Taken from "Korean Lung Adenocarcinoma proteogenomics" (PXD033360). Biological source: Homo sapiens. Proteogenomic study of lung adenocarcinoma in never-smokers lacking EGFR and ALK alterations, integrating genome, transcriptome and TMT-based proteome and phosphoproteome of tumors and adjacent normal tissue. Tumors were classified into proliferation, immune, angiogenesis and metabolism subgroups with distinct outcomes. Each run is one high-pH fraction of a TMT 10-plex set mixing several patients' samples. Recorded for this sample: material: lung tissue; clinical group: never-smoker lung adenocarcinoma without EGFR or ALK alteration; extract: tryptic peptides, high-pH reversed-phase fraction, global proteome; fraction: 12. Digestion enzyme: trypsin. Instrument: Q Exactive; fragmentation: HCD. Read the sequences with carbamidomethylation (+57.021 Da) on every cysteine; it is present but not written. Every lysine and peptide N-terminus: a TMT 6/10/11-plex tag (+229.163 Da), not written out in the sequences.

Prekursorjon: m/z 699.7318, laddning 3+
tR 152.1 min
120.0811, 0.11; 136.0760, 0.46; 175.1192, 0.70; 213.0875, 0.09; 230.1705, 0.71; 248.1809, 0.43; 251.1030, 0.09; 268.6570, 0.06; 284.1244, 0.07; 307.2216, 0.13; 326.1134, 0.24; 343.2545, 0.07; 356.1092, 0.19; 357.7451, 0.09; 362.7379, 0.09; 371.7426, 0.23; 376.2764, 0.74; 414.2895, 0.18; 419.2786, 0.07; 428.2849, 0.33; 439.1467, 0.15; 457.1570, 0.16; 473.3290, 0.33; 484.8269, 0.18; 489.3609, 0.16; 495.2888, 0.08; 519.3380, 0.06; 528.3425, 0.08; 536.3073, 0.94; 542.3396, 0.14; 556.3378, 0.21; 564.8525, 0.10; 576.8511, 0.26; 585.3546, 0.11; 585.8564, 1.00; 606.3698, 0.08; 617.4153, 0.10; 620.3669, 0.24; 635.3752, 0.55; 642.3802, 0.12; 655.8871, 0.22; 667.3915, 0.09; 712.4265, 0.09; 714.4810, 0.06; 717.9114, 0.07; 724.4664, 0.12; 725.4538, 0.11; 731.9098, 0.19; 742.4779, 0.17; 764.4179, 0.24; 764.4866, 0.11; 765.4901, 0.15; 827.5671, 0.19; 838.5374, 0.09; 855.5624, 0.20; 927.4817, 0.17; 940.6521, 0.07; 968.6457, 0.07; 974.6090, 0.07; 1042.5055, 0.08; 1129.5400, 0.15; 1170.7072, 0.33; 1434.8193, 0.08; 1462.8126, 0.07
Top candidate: RGVVTLLSDYEVCK
Estimated confidence: 99%
Mods: only the fixed ones | Molecular formula: C87[13C]8H159N21[15N]2O27S | Calculated monoisotopic mass: 2096.1706 Da | Precursor error: +1.4 ppm | Bond coverage: 9 of 13 | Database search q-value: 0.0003 | Species: Homo sapiens | Precursor neutral mass: 2096.174 Da | Residues whose order the peaks leave open: R1-T5
Assignments:
immonium Y: 136.0760
cleaved tag: 230.1705
y2++: 268.6570
b5-H2O++: 362.7379
b5++: 371.7426
y1: 376.2764
b6-H2O++: 419.2786
b6++: 428.2849
b7++: 484.8269
b8-H2O++: 519.3380
b8++: 528.3425
y2: 536.3073
b9-H2O++: 576.8511
b9++: 585.8564
y3: 635.3752
b10++: 667.3915
a5: 714.4810
b5-H2O: 724.4664
b5-NH3: 725.4538
b11++: 731.9098
b5: 742.4779
y4: 764.4179
a6: 827.5671
b6-NH3: 838.5374
b6: 855.5624
y5: 927.4817
a7: 940.6521
b7: 968.6457
y6: 1042.5055
y7: 1129.5400
b9: 1170.7072
a11: 1434.8193
b11: 1462.8126